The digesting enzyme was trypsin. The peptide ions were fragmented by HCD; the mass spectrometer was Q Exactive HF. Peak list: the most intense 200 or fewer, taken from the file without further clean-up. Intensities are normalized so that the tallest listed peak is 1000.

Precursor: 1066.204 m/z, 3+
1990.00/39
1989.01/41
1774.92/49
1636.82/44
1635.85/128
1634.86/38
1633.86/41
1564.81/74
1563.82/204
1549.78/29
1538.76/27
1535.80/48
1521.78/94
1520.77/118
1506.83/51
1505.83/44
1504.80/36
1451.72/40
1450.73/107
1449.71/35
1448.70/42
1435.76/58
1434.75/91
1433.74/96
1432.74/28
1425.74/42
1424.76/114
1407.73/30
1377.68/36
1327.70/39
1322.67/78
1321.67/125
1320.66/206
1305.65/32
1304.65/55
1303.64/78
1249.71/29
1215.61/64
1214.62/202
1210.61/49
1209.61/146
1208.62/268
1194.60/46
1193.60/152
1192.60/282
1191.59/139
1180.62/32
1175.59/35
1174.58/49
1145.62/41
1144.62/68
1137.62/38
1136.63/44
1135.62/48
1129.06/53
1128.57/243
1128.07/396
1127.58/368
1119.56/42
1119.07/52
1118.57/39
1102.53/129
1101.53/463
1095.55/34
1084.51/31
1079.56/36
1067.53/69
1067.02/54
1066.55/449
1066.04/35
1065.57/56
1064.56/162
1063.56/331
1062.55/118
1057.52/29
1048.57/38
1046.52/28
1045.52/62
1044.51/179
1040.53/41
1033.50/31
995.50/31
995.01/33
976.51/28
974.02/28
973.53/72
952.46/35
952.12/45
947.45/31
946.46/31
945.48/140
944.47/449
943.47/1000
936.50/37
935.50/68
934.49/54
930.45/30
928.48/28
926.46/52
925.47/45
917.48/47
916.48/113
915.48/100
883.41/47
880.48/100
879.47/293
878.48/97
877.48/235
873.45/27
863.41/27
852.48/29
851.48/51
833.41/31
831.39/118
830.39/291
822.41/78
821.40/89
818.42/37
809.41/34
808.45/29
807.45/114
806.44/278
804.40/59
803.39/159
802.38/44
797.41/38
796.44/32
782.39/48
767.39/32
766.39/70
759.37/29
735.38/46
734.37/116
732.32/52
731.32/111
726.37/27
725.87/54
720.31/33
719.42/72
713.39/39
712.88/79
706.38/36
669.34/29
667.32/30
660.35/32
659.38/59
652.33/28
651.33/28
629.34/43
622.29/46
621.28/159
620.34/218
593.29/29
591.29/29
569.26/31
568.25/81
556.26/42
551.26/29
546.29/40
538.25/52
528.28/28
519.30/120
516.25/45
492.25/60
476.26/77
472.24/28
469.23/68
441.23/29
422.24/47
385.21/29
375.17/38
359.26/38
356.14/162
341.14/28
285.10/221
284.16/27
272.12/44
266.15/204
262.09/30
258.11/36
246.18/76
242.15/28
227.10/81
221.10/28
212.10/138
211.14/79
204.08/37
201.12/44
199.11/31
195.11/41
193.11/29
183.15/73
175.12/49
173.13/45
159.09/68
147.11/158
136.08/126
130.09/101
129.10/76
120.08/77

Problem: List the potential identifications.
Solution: HM[Oxidation]PSVYVLPPAPEELSLQEWASVTC[Carbamidomethyl]LVK, probability 99%

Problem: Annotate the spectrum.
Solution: 129.10 y1-H2O, 130.09 y1-NH3, 136.08 Y immonium, 147.11 y1, 159.09 W immonium, 173.13 LS-CO internal, 183.15 LP-CO internal, 195.11 PP internal, 199.11 PE-CO internal, 201.12 LS internal, 211.14 LP internal, 221.10 b2-CH4SO, 227.10 PE internal, 242.15 LQ internal, 246.18 y2, 262.09 TC[Carbamidomethyl] internal, 266.15 PPA internal, 284.16 PSV internal, 285.10 b2, 356.14 PEE internal, 359.26 y3, 375.17 TC[Carbamidomethyl]L internal, 472.24 b8²⁺, 492.25 PPAPE internal, 519.30 y4, 546.29 PSVYV internal, 556.26 PEELS internal, 568.25 b5, 569.26 b5 13C, 620.34 y5, 652.33 y11-NH3²⁺, 659.38 PSVYVL internal, 667.32 b6-CH4SO, 669.34 PEELSL internal, 719.42 y6, 731.32 b6, 732.32 b6 13C, 766.39 b7-CH4SO, 767.39 b7-CH4SO 13C, 806.44 y7, 807.45 y7 13C, 808.45 y7 13C2, 830.39 b7, 831.39 b7 13C, 877.48 y8, 878.48 y8 13C, 879.47 b8-CH4SO, 880.48 b8-CH4SO 13C, 915.48 a8, 916.48 a8 13C, 917.48 a8 13C2, 925.47 b8-H2O, 943.47 b8, 944.47 b8 13C, 945.48 b8 13C2, 946.46 y16²⁺, 995.01 y17²⁺, 1040.53 b9, 1063.56 y9, 1064.56 y9 13C, 1065.57 y9 13C2, 1118.57 y20-H2O²⁺, 1119.07 y20-H2O²⁺ 13C, 1119.56 y20-H2O²⁺ 13C2, 1127.58 y20²⁺, 1128.07 y20²⁺ 13C, 1128.57 y20²⁺ 13C2, 1144.62 b11-CH4SO, 1145.62 b11-CH4SO 13C, 1174.58 y10-H2O, 1175.59 y10-H2O 13C, 1180.62 a11, 1192.60 y10, 1193.60 y10 13C, 1194.60 y10 13C2, 1208.62 b11, 1209.61 b11 13C, 1210.61 b11 13C2, 1303.64 y11-NH3, 1304.65 y11-NH3 13C, 1305.65 y11-NH3 13C2, 1320.66 y11, 1321.67 y11 13C, 1322.67 y11 13C2, 1433.74 y12, 1434.75 y12 13C, 1435.76 y12 13C2, 1520.77 y13, 1521.78 y13 13C, 1633.86 y14, 1634.86 y14 13C, 1989.01 y17, 1990.00 y17 13C

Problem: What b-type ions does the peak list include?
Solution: b2, b5, b6, b7, b8, b9 and b11.

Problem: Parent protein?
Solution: Ig mu chain C region (A0A8D0WBN2), residues 513 to 540; number of other genes with the same peptide: 22.